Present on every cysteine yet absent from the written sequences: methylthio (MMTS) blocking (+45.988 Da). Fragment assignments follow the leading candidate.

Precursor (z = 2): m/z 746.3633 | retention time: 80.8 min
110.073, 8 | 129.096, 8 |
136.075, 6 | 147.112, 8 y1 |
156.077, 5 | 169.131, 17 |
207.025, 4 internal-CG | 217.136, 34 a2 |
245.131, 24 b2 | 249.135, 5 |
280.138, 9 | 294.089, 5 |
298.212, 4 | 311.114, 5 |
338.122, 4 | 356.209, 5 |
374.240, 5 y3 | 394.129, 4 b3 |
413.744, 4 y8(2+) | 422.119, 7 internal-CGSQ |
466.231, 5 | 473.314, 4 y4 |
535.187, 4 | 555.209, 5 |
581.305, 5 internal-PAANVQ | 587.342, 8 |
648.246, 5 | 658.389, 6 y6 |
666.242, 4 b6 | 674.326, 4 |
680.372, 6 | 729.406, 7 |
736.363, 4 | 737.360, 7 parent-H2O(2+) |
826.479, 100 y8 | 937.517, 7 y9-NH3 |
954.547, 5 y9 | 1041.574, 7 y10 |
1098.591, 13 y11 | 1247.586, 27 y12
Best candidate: LMCGSQPAANVQVK
Chance of being right: 0.90
Molecular formula: C61H106N18O19S3 | Calculated mass: 1490.7044 Da | Precursor mass error: +5.1 ppm | Backbone bonds with an ion: 9 of 13 | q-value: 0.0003 | From protein: Transthyretin-like family protein (HPBE_LOCUS19492, A0A183GBK8) | Residues: 31-44 | Protein's organism: Heligmosomoides polygyrus | Order taken from the database: L1-M2, P7-A8, A9-N10, Q12-V13

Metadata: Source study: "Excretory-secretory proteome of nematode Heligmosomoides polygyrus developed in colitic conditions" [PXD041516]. The sample is from Heligmosomoides polygyrus bakeri. The peptides come from proteins digested with trypsin. Acquisition was done on LTQ Orbitrap Elite.